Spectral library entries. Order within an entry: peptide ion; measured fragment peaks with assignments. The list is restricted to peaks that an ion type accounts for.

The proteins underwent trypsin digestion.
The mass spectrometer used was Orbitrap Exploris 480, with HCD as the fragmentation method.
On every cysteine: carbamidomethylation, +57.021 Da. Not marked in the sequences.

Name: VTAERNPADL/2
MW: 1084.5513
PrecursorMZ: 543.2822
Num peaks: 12
132.101 203 y1
173.128 999 a2
183.112 345 b2-18
201.122 538 b2
247.128 197 y2
254.150 107 b3-18
671.345 345 b6
811.442 155 a8
814.405 105 y7
839.436 183 b8
954.459 205 b9
986.486 335 y9
Probability correct: 99%

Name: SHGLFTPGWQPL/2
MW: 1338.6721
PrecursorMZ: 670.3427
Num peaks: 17
110.070 79 immonium H
120.080 284 immonium F
132.101 75 y1
159.091 270 immonium W
225.098 89 b2
229.153 999 y2
282.116 80 b3
339.203 63 y3-18
395.201 97 b4
469.215 106 int PGWQ
542.269 105 b5
615.318 46 a6
625.305 140 b6-18
643.316 161 b6
797.388 91 b8
983.465 72 b9
1111.525 101 b10
Probability correct: 99%

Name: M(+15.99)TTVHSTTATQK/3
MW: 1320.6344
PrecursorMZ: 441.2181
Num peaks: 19
110.071 497 immonium H
129.102 999 y1-18
130.086 245 y1-17
147.113 380 y1
185.092 72 b2-64
257.161 41 y2-18
258.144 92 y2-17
275.171 61 y2
338.182 52 int TVH
376.217 78 y3
428.221 164 y8-18(2+)
437.225 197 y8(2+)
447.257 92 y4
528.280 41 y10-18(2+)
537.285 83 y10(2+)
548.301 72 y5
649.349 61 y6
736.382 162 y7
873.443 71 y8
Probability correct: 99%

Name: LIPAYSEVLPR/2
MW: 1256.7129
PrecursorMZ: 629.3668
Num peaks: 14
136.075 689 immonium Y
175.119 202 y1
199.179 999 a2
227.174 444 b2
255.145 90 y2-17
272.172 198 y2
332.159 124 int PAY
484.320 96 y4
516.277 240 y9(2+)
613.368 91 y5
700.395 326 y6
863.457 542 y7
934.492 350 y8
1031.546 484 y9
Probability correct: 99%

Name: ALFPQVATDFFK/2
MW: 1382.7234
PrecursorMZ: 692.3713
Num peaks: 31
120.080 999 immonium F
129.101 326 y1-18
130.085 74 y1-17
143.117 80 int VA-28
147.112 210 y1
155.080 45 int AT-18
157.132 325 a2
171.112 58 int VA
173.091 66 int AT
185.127 317 b2
200.138 171 int QV-28
217.133 57 int FP-28
226.117 333 int PQ
228.133 74 int QV
233.163 48 int LF-28
245.126 43 int FP
261.156 43 int LF
294.179 75 y2
325.185 103 int PQV
396.220 54 int PQVA
441.245 79 y3
518.257 56 y9-17(2+)
526.770 224 y9(2+)
612.294 59 int PQVATD
657.317 105 y5
728.353 189 y6
827.427 231 y7
938.452 69 y8-17
939.460 80 y8-17 isotope
955.476 97 y8
1052.533 298 y9
Probability correct: 99%

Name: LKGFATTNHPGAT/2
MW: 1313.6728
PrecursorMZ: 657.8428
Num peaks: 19
110.071 314 immonium H
120.080 135 immonium F
225.159 102 b2-17
226.118 407 int PGA
230.112 112 y3-18
242.185 399 b2
299.207 144 b3
345.176 724 y4
482.233 120 y5
596.276 100 y6
601.298 260 y12(2+)
697.321 127 y7
798.373 267 y8
869.405 299 y9
942.515 125 a9
970.506 265 b9
1016.465 158 y10
1056.472 145 y11-17
1073.497 999 y11
Probability correct: 99%